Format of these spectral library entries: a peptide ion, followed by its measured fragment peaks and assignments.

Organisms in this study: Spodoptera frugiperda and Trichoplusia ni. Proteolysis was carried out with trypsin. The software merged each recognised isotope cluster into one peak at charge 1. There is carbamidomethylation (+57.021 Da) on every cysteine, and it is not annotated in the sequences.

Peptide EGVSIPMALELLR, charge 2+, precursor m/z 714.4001
110.072	3	?
120.081	25	?
129.102	5	?
136.076	3	?
141.102	2	?
147.113	3	?
153.102	2	?
155.118	5	?
169.061	4	b2-H2O
169.097	4	int. VS-H2O
173.128	5	int. SI-CO
175.119	9	y1
183.113	3	int. SI-H2O
183.149	5	int. IP-CO
187.071	14	b2
187.107	3	int. VS
201.105	2	int. PM-CO
201.123	6	int. SI
204.134	3	?
211.144	3	int. IP
219.149	10	?
221.128	14	?
226.118	2	?
229.099	2	int. PM
233.165	3	?
238.118	2	?
240.134	7	?
243.133	2	int. LE
247.144	4	?
249.123	9	?
255.131	6	?
268.129	4	b3-H2O
286.139	5	b3
300.137	3	int. PMA
312.155	3	?
324.155	2	?
334.140	4	?
337.150	16	?
341.218	3	?
354.202	6	?
355.161	15	b4-H2O
369.176	7	?
373.171	3	b4
376.186	2	?
401.287	3	y3
413.223	2	int. IPMA
423.222	2	?
440.250	2	?
458.260	2	?
465.244	2	?
542.264	4	int. PMALE
633.371	6	?
655.349	4	int. PMALEL
765.369	3	?
845.491	4	y7
860.498	5	?
925.518	4	y8-NH3
942.543	100	y8
973.585	3	?
1009.439	3	?
1055.627	4	y9
1122.519	4	?
1142.661	13	y10
1332.666	3	?
Match confidence: 0.99

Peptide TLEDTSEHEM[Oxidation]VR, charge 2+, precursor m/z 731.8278
110.072	4	imm H
129.102	3	?
142.123	2	?
143.118	3	?
169.134	2	?
171.076	2	int. TS-H2O
175.119	11	y1
187.144	100	a2
189.087	2	int. TS
197.128	2	b2-H2O
199.072	3	int. DT-H2O
215.139	32	b2
217.082	3	int. DT
227.066	3	int. ED-H2O
243.134	3	int. LE
245.077	3	int. ED
258.109	2	?
262.151	2	?
263.070	4	?
274.187	4	y2
300.119	2	?
328.114	4	?
329.194	5	?
344.174	3	?
357.224	5	y3-CH4SO
358.161	2	int. LED
397.135	1	?
415.143	2	?
421.223	3	y3
442.194	2	?
451.198	2	?
459.208	2	b4
486.267	6	y4-CH4SO
550.266	4	y4
623.327	15	y5-CH4SO
687.325	10	y5
699.827	3	parent-CH4SO++
700.342	2	?
734.357	2	?
752.368	7	y6-CH4SO
798.358	2	y6-H2O
816.366	5	y6
839.400	16	y7-CH4SO
883.379	10	?
901.390	6	?
903.399	12	y7
922.440	2	?
940.448	19	y8-CH4SO
986.436	2	y8-H2O
1004.447	14	y8
1037.461	5	?
1055.476	21	y9-CH4SO
1119.475	13	y9
1148.496	3	?
1166.507	15	?
1184.518	32	y10-CH4SO
1212.505	2	?
1230.507	9	y10-H2O
1248.516	16	y10
1297.607	3	y11-CH4SO
1361.614	3	?
1364.642	5	?
1444.633	2	?
1462.642	7	parent
Match confidence: 0.99

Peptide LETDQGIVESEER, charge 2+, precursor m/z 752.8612
110.072	34	?
129.103	13	?
130.086	4	?
133.043	5	?
136.075	5	?
136.087	4	?
147.113	7	?
166.061	12	?
173.129	4	?
175.119	30	y1
179.049	5	?
181.109	20	?
192.077	16	?
201.124	20	?
209.103	100	?
215.139	22	a2
217.082	5	?
229.118	10	?
243.134	20	b2
244.165	14	?
251.151	7	?
262.128	7	?
272.088	5	?
281.129	8	?
292.133	6	?
304.165	8	y2
312.156	14	?
322.188	31	?
330.165	9	?
331.199	4	?
345.088	6	?
352.200	6	?
363.097	8	?
371.156	9	?
409.182	7	?
411.227	4	?
480.257	5	?
579.327	5	?
584.306	5	?
601.330	5	?
640.342	19	?
649.277	15	y5
705.888	6	?
725.430	10	?
735.263	5	?
748.347	31	y6
769.421	23	?
775.382	6	?
840.461	8	?
861.433	8	y7
912.435	9	?
918.453	26	y8
927.490	27	?
1026.558	6	?
1029.475	5	?
1039.466	9	?
1046.512	9	y9
1075.501	10	?
1083.581	22	?
1161.542	7	y10
1184.628	39	?
1230.659	10	?
1262.588	14	y11
1297.712	29	?
Match confidence: 0.99